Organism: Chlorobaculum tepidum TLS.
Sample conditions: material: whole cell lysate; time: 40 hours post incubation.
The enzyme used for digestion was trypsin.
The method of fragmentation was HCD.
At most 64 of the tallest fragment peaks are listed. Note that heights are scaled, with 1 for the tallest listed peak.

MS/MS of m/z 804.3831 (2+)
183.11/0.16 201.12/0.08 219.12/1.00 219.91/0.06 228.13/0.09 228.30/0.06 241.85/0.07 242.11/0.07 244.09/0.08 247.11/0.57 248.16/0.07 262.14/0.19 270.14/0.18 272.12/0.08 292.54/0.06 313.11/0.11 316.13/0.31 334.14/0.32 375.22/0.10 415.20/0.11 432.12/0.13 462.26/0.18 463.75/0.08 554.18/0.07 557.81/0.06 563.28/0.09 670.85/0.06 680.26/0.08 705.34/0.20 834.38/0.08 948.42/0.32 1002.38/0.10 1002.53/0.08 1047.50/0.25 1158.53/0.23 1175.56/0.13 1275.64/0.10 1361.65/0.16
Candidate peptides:
- M[Oxidation]VSVQVNENESIDK (very strong)
Chemical formula: C65H110N18O27S
Calculated monoisotopic mass: 1606.7509 Da
Mass error: +0.5 ppm
Share of listed intensity explained: 77%
Bond coverage: 10 of 13
Precursor neutral mass: 1606.752 Da
Order not fixed by the main ion series: M1-V2, N9-E10, D13-K14
What each peak is: b(2)-CH4SO = 183.11, int SI = 201.12, a(2) = 219.12, int VQ = 228.13, int NE = 244.09, b(2) = 247.11, y(2) = 262.14, b(3)-CH4SO = 270.14, b(3)-H2O = 316.13, b(3) = 334.14, y(3) = 375.22, b(4)-H2O = 415.20, y(4) = 462.26, y(6) = 705.34, y(7) = 834.38, y(8) = 948.42, y(9) = 1047.50, y(10)-NH3 = 1158.53, y(10) = 1175.56, y(12) = 1361.65